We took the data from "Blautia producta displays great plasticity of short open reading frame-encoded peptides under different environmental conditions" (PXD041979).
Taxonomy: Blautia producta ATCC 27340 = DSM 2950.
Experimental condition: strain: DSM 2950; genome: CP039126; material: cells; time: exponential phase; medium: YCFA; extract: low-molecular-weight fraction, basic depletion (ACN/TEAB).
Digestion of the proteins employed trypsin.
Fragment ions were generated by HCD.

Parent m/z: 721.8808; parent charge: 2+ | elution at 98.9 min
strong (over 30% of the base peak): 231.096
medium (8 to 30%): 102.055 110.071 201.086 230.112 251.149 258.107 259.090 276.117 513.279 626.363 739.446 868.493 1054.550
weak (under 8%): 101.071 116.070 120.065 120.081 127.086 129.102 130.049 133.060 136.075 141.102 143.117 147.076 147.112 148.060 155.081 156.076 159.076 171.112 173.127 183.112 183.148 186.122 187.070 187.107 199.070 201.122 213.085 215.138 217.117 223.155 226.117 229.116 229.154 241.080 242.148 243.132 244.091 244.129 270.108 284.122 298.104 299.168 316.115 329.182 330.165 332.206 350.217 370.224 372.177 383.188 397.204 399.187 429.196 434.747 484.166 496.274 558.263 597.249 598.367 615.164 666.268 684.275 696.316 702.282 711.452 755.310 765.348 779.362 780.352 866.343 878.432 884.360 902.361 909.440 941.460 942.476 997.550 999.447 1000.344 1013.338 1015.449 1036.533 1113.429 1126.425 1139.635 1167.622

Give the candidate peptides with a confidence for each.
HLVYILEEGLQE
Est. probability: 99%

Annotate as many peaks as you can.
101.071	Imm-Q
102.055	Imm-E
110.071	Imm-H
130.049	y1-H2O
136.075	Imm-Y
148.060	y1
223.155	a2
251.149	b2
258.107	y2-H2O
259.090	y2-NH3
276.117	y2
298.104	int. EEG-H2O
299.168	int. GLQ
316.115	int. EEG
332.206	b3-H2O
350.217	b3
370.224	b6++
372.177	y3-NH3
429.196	y4-NH3
434.747	b7++
513.279	b4
598.367	a5
626.363	b5
711.452	a6
739.446	b6
868.493	b7
1036.533	b9-H2O
1054.550	b9

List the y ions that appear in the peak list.
y1 and y2.

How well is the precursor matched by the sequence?
A theoretical m/z of 721.8799 puts the error at +1.2 ppm.